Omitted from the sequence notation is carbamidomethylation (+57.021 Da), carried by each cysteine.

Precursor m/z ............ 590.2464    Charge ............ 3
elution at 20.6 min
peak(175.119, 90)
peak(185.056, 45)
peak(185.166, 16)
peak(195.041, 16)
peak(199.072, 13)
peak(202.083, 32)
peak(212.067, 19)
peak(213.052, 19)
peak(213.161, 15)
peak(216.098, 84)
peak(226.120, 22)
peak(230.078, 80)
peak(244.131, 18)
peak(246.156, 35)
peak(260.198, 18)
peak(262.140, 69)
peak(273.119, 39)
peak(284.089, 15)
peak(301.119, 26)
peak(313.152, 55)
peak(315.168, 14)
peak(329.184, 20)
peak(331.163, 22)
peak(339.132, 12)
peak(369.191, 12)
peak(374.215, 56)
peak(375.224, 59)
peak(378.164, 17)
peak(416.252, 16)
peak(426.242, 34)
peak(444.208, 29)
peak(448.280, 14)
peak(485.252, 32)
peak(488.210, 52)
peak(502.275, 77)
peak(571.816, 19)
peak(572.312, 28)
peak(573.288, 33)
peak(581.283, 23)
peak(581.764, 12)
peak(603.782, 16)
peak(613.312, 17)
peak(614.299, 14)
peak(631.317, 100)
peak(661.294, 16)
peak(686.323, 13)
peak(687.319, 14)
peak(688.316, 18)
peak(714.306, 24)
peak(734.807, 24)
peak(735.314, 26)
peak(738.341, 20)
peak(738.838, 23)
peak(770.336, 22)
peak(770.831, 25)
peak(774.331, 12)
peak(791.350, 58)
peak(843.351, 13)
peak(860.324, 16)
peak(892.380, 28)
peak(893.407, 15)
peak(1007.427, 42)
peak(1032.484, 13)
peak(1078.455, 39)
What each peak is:
mz,ion
175.119,y1 +R
246.156,y2 +A
374.215,y3 +Q
502.275,y4 +Q
631.317,y5 +E
791.350,y6 +C
1007.427,y8 +DT
1078.455,y9 +A
603.782,y10++ +K
661.294,y11++ +D
734.807,y12++ +M(+15.99)
770.336,y13++ +A
230.078,b2 +DN
301.119,b3 +A
485.252,y4-NH3
613.312,y5-H2O
774.331,y6-NH3
212.067,b2-H2O
213.052,b2-NH3
284.089,b3-NH3
202.083,a2
273.119,a3
244.131,internal-DK
315.168,internal-DKA
735.314,y12++ iso1
770.831,y13++ iso1
Sequence: DNAM(+15.99)DKADTCEQQAR
Confidence: almost certain, 99%
Mass error: +1.2 ppm
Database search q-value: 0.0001
Order not fixed by the main ion series: D1-N2, D8-T9

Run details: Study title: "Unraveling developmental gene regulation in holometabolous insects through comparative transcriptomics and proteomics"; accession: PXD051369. The sample derives from Bombyx mori. The proteins had been digested by trypsin. Run on Orbitrap Exploris 480, fragmented with HCD.